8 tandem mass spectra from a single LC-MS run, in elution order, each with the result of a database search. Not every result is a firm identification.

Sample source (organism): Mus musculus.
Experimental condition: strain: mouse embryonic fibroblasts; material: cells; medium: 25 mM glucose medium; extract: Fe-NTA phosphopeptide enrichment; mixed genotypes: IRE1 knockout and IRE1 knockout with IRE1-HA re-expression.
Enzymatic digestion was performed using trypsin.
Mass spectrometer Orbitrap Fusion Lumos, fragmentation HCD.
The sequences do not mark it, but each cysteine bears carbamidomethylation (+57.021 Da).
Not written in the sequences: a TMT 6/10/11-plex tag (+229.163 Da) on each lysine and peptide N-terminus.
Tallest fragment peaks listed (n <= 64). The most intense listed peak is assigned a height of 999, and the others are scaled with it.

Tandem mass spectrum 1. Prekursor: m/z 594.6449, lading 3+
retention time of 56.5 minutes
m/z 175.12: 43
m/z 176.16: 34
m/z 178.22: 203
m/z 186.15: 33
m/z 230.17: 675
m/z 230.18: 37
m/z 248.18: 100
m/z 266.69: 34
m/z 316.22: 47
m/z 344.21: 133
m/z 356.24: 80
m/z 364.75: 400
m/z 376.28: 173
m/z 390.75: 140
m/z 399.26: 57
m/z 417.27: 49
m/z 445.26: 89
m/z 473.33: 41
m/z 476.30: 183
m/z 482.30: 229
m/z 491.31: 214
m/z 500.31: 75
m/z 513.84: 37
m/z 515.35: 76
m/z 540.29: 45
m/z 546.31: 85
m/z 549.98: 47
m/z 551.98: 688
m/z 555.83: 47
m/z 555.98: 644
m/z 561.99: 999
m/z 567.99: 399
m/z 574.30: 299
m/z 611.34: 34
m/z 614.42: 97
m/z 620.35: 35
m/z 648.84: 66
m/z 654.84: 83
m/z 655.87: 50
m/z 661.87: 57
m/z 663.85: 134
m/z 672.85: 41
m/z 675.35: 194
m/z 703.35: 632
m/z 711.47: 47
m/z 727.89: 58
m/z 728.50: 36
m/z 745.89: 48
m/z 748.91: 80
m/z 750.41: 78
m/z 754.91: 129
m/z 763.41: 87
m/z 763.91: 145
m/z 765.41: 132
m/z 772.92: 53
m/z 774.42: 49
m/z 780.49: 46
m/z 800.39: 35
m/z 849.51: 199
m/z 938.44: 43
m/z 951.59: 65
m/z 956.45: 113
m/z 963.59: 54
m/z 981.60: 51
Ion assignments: 376.28 = y1; 266.69 = y2^2; 728.50 = y4; 364.75 = y4^2; 540.29 = y7^2; 344.21 = b1; 445.26 = b2; 574.30 = b3; 703.35 = b4; 800.39 = b5; 515.35 = y2-17; 614.42 = y3-17; 711.47 = y4-17; 356.24 = y4-17^2; 399.26 = y5-98^2; 981.60 = y7-98; 491.31 = y7-98^2; 555.83 = y8-98^2; 620.35 = y9-98^2; 956.45 = b7-98; 654.84 = b10-98^2; 316.22 = a1; 417.27 = a2; 546.31 = a3; 675.35 = a4; 561.99 = p-98^3; 230.17 = cleaved tag
Hits:
#1 NTEEPSS[Phospho]PVRK | fairly high

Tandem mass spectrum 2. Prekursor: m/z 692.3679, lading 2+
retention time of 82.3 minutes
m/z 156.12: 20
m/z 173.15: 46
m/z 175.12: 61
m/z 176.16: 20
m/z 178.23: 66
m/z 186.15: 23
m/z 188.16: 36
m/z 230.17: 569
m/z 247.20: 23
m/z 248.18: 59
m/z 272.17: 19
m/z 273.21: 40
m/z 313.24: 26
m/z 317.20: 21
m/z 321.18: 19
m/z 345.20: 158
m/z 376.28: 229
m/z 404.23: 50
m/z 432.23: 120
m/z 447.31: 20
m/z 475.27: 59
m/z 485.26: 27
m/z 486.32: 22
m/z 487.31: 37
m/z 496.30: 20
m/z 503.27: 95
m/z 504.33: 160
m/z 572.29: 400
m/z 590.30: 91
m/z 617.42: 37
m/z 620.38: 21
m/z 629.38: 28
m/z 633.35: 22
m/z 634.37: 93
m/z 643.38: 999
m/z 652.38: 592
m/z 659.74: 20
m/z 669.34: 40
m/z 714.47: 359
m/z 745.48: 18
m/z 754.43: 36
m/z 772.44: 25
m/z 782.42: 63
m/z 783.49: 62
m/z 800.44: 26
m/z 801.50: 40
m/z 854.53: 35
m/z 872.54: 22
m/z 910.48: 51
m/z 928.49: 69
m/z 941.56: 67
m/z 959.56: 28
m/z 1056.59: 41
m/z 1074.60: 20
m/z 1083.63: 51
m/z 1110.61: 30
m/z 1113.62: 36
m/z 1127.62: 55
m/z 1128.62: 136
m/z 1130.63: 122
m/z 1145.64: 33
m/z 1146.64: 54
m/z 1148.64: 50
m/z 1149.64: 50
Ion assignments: 376.28 = y1; 504.33 = y2; 617.42 = y3; 714.47 = y4; 345.20 = b1; 432.23 = b2; 503.27 = b3; 486.32 = y2-18; 487.31 = y2-17; 783.49 = y5-98; 854.53 = y6-98; 941.56 = y7-98; 485.26 = b3-18; 572.29 = b4-98; 669.34 = b5-98; 782.42 = b6-98; 910.48 = b7-98; 317.20 = a1; 404.23 = a2; 475.27 = a3; 643.38 = p-98^2; 230.17 = cleaved tag
Hits:
#1 DSAS[Phospho]PIQK | high

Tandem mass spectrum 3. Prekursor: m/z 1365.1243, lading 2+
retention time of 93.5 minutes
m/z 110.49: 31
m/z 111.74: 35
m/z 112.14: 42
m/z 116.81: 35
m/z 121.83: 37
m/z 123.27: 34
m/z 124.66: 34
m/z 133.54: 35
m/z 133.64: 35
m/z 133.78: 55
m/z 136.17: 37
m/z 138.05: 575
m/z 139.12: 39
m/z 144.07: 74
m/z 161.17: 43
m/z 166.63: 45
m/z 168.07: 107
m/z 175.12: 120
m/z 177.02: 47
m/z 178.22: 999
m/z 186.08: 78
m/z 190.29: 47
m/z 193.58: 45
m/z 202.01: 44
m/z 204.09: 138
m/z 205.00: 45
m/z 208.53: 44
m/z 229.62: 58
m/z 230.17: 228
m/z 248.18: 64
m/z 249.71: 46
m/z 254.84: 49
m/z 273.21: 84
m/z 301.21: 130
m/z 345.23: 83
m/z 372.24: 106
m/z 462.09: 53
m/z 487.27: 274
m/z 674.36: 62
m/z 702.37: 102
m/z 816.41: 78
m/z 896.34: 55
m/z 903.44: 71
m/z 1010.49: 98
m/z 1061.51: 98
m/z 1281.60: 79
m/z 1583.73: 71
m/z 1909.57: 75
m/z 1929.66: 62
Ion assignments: 175.12 = y1; 345.23 = y3; 1010.49 = y9; 1281.60 = y12; 1583.73 = y15; 301.21 = b1; 372.24 = b2; 487.27 = b3; 702.37 = b5; 816.41 = b6; 903.44 = b7; 273.21 = a1; 674.36 = a5; 230.17 = cleaved tag
Hits:
#1 AADSQNSGEGNTSAAESSFSQEVAR | fairly high

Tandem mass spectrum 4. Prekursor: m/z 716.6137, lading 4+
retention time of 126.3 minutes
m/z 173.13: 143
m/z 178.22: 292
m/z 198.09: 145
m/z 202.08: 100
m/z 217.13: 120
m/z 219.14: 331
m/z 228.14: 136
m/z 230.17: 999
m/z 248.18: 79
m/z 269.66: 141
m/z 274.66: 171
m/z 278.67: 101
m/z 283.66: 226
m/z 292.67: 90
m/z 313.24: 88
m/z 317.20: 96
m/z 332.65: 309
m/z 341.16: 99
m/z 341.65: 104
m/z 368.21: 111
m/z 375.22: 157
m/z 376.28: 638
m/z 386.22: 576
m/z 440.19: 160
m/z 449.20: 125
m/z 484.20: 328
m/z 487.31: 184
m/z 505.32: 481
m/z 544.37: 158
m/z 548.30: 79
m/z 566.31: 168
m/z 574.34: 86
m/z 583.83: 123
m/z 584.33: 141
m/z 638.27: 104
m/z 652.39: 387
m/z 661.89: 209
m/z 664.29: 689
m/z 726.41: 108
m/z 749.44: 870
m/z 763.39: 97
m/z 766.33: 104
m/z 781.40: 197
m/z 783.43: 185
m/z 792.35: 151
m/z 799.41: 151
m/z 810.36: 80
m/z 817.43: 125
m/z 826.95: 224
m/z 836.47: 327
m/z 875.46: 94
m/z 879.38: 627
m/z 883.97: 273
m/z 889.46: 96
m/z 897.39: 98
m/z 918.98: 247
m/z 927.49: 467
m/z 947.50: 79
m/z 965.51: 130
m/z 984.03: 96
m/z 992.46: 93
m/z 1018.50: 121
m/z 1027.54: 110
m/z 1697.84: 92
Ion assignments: 376.28 = y1; 505.32 = y2; 652.39 = y3; 749.44 = y4; 375.22 = y4^2; 836.47 = y5; 965.51 = y6; 661.89 = y7^2; 726.41 = y8^2; 783.43 = y9^2; 826.95 = y10^2; 883.97 = y11^2; 927.49 = y12^2; 984.03 = y13^2; 1027.54 = y14^2; 317.20 = b1; 484.20 = b2; 810.36 = b5; 897.39 = b6; 487.31 = y2-18; 947.50 = y6-18; 875.46 = y11-17^2; 918.98 = y12-17^2; 386.22 = b2-98; 584.33 = b4-98; 664.29 = b4-18; 792.35 = b5-18; 799.41 = b6-98; 879.38 = b6-18; 992.46 = b7-18; 202.08 = internal SN; 574.34 = internal KES; 230.17 = cleaved tag
Hits:
#1 SS[Phospho]PTQSLSNSNEKESPFEK | high

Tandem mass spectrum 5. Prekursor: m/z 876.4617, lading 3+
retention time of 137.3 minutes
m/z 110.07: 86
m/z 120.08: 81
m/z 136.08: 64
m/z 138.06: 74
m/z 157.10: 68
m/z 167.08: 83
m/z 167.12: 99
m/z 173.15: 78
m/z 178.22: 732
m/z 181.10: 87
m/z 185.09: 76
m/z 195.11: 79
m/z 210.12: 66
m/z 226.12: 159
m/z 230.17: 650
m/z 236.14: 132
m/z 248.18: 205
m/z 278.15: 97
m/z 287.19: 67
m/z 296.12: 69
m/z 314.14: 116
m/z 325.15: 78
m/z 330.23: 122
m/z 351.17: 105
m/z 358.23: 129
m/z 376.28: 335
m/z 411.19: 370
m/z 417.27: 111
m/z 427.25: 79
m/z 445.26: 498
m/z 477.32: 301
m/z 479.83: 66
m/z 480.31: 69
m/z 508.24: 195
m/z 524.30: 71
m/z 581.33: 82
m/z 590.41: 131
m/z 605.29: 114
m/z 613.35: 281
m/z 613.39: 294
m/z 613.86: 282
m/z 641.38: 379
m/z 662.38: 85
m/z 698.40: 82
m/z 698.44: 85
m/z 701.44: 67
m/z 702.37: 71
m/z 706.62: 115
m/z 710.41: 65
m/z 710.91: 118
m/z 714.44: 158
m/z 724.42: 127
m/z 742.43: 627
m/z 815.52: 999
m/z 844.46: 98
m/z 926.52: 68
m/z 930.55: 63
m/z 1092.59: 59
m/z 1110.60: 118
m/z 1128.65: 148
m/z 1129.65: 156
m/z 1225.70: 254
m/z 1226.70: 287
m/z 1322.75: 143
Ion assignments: 376.28 = y1; 477.32 = y2; 590.41 = y3; 815.52 = y5; 930.55 = y6; 1128.65 = y8; 1225.70 = y9; 613.35 = y9^2; 1322.75 = y10; 710.41 = y11^2; 287.19 = b1; 358.23 = b2; 445.26 = b3; 641.38 = b5; 742.43 = b6; 926.52 = b8; 701.44 = y4-17; 427.25 = b3-18; 524.30 = b4-18; 724.42 = b6-18; 1110.60 = b10-98; 330.23 = a2; 417.27 = a3; 613.39 = a5; 714.44 = a6; 157.10 = internal SP-28; 167.08 = internal SP-18; 167.12 = internal PP-28; 185.09 = internal SP; 195.11 = internal PP; 226.12 = internal PQ; 296.12 = internal PTD-18; 314.14 = internal PTD; 411.19 = internal PPTD; 508.24 = internal PPPTD; 605.29 = internal PPPPTD; 230.17 = cleaved tag; 613.86 = y9^2 iso1; 1129.65 = y8 iso1; 1226.70 = y9 iso1
Hits:
#1 GASPVTPSTT[Phospho]PPPPTDPQLTK | medium
#2 GASPVTPST[Phospho]TPPPPTDPQLTK | very low

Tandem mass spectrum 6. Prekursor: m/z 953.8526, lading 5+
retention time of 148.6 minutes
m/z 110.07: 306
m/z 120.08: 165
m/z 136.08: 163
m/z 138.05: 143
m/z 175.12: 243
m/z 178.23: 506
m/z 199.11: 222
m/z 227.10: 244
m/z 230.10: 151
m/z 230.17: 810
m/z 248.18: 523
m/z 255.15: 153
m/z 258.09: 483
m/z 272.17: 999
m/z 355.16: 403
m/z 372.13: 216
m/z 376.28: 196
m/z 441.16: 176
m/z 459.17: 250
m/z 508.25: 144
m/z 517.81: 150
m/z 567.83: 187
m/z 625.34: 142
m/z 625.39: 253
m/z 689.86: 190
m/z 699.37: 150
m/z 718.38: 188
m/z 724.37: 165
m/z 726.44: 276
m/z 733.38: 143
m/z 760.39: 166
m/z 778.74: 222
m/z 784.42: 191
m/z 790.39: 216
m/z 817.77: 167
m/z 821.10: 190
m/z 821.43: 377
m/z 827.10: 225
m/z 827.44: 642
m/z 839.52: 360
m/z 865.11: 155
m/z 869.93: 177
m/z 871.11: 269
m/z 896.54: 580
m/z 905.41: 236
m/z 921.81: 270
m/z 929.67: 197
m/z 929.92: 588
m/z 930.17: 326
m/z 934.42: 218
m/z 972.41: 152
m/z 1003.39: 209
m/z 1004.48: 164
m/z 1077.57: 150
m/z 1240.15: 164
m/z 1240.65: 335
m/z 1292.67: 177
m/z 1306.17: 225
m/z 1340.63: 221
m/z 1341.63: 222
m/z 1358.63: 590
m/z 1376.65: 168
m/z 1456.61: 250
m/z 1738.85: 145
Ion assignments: 175.12 = y1; 272.17 = y2; 1003.39 = y8; 1456.61 = y12; 625.39 = b4; 726.44 = b5; 839.52 = b6; 896.54 = b7; 567.83 = b9^2; 625.34 = b10^2; 689.86 = b11^2; 733.38 = b12^2; 1738.85 = b15; 869.93 = b15^2; 699.37 = b16^3; 718.38 = b17^3; 784.42 = b19^3; 1240.15 = b20^2; 827.10 = b20^3; 255.15 = y2-17; 790.39 = y7-98; 905.41 = y8-98; 1004.48 = y9-98; 1358.63 = y12-98; 724.37 = b12-18^2; 760.39 = b13-17^2; 199.11 = internal PT; 227.10 = internal PE; 230.10 = internal PC-28; 258.09 = internal PC; 355.16 = internal QPE; 372.13 = internal PCN; 459.17 = internal PCNS; 110.07 = Imm-H; 120.08 = Imm-F; 230.17 = cleaved tag; 827.44 = b20^3 iso1; 1240.65 = b20^2 iso1
Hits:
#1 GPIQTLGHTDESASDKGPTQMPCNSLQPEQVDSFQSS[Phospho]PR | fairly high
#2 GPIQTLGHTDESASDKGPTQMPCNSLQPEQVDSFQS[Phospho]SPR | very low

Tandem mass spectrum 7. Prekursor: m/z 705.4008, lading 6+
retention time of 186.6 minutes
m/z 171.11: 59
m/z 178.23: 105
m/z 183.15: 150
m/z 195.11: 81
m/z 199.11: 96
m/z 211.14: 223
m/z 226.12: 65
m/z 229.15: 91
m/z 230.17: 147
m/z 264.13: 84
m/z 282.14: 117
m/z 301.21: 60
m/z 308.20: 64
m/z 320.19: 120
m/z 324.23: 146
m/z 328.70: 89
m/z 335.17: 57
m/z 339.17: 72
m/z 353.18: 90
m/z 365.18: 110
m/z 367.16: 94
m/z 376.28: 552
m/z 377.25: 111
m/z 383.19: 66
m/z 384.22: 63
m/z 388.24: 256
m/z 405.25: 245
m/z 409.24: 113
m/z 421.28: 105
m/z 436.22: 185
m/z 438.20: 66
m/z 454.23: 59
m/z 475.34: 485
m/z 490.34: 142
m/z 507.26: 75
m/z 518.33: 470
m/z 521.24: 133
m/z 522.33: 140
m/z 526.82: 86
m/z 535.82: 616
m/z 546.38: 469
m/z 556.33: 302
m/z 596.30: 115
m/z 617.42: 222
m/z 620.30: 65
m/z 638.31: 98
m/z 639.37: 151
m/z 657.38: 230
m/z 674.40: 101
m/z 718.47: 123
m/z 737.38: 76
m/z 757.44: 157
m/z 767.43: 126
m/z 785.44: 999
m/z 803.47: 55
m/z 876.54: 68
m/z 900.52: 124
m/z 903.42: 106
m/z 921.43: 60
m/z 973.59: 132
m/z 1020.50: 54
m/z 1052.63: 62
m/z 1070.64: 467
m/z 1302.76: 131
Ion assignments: 376.28 = y1; 475.34 = y2; 546.38 = y3; 617.42 = y4; 718.47 = y5; 876.54 = y7; 973.59 = y8; 1070.64 = y9; 535.82 = y9^2; 301.21 = b1; 388.24 = b2; 556.33 = b4; 657.38 = b5; 785.44 = b6; 1302.76 = b11; 1052.63 = y9-18; 526.82 = y9-18^2; 639.37 = b5-18; 767.43 = b6-18; 757.44 = a6; 171.11 = internal AV; 183.15 = internal PL-28; 195.11 = internal PP; 199.11 = internal TP; 211.14 = internal PL; 226.12 = internal QP; 264.13 = internal PPS-18; 282.14 = internal PPS; 308.20 = internal PPL; 324.23 = internal PLL; 353.18 = internal TPGP; 367.16 = internal PGPD; 383.19 = internal PPST; 405.25 = internal PPPL; 409.24 = internal PTPL; 421.28 = internal PPLL; 438.20 = internal PGPDA; 454.23 = internal PPSAT; 518.33 = internal PPPLL; 522.33 = internal PTPLL; 230.17 = cleaved tag
Hits:
#1 ASPATQPPPLLPPSTPGPDATVVGSAPTPLLPPSATAAVK | fairly high

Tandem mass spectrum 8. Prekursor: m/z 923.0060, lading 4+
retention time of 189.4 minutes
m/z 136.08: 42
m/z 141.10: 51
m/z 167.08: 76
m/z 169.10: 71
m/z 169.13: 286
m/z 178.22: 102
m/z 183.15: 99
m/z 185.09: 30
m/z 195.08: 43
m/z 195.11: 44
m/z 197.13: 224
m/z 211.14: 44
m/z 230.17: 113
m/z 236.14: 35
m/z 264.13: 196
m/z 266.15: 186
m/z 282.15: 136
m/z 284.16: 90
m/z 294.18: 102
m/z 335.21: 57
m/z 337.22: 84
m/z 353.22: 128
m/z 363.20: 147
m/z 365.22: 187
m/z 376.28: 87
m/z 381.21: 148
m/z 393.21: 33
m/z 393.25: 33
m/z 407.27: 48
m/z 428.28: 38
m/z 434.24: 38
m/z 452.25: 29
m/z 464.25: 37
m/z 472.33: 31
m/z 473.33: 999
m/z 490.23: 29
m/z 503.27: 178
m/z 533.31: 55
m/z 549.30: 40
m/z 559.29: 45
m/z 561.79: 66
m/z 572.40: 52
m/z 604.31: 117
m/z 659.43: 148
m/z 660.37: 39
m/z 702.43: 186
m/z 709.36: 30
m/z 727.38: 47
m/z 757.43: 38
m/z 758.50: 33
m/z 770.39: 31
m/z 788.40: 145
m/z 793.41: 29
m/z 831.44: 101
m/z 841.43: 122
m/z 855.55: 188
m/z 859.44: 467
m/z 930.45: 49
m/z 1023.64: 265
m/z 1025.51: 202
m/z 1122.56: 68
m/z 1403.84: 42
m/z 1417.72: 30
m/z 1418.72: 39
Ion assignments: 376.28 = y1; 473.33 = y2; 572.40 = y3; 659.43 = y4; 758.50 = y5; 855.55 = y6; 428.28 = y6^2; 1023.64 = y8; 1403.84 = y12; 702.43 = y12^2; 503.27 = b3; 604.31 = b4; 788.40 = b6; 859.44 = b7; 770.39 = b6-18; 841.43 = b7-18; 1025.51 = b9-98; 1122.56 = b10-98; 1417.72 = b13-98; 831.44 = a7; 141.10 = internal AP-28; 167.08 = internal PS-18; 169.10 = internal AP; 169.13 = internal PV-28; 183.15 = internal PL-28; 185.09 = internal PS; 195.11 = internal PP; 197.13 = internal PV; 211.14 = internal PL; 264.13 = internal PPS-18; 266.15 = internal PAP; 282.15 = internal PPS; 284.16 = internal PSV; 294.18 = internal PVP; 365.22 = internal PAPV; 381.21 = internal PPSV; 393.21 = internal PPPT; 393.25 = internal PVPV; 407.27 = internal PVPL; 452.25 = internal PSVPA; 464.25 = internal PPTPA; 549.30 = internal PPSVPA; 230.17 = cleaved tag; 1418.72 = b13-98 iso1
Hits:
#1 SADTPSAPS[Phospho]PPPTPAPVPVPLPPSVPAPVSVPK | fairly high